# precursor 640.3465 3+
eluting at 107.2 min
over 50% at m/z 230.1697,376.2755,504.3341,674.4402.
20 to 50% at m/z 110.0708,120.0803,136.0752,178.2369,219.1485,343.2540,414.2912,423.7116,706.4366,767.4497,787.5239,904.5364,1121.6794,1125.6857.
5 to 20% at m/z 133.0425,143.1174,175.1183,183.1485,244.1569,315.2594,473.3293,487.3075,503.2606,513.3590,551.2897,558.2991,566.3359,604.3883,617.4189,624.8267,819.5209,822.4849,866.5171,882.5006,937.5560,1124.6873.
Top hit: VFANAPDSAC(+57.02)VIGLQK(+229.16) (probable)
Modifications: carbamidomethylation on C10 and a TMT 6/10/11-plex tag on K16 | Chemical formula: C82[13C]4H140N21[15N]O25S | Theoretical neutral mass: 1918.0185 Da | Share of listed intensity explained: 51% | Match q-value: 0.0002 | Protein's organism: Felis catus | Precursor neutral mass: 1918.018 Da | Order not shown by the fragments: V1-F2, A3-A5, P6-V11
Explained peaks: 120.08 = immonium F | 133.04 = immonium C(cam) | 219.15 = a2 | 230.17 = cleaved tag | 244.16 = y2-NH3++ | 376.28 = y1 | 487.31 = y2-NH3 | 503.26 = b5 | 504.33 = y2 | 558.30 = y14+++ | 617.42 = y3 | 674.44 = y4 | 787.52 = y5

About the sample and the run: The sample comes from Felis catus. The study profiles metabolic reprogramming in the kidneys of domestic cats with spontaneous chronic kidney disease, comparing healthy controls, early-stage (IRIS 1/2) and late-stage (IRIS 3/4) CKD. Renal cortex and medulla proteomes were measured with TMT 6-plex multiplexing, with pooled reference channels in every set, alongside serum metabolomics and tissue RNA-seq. Recorded for this sample: material: kidney cortex. Protease for the digest: trypsin. For these measurements the instrument was Orbitrap Fusion Lumos.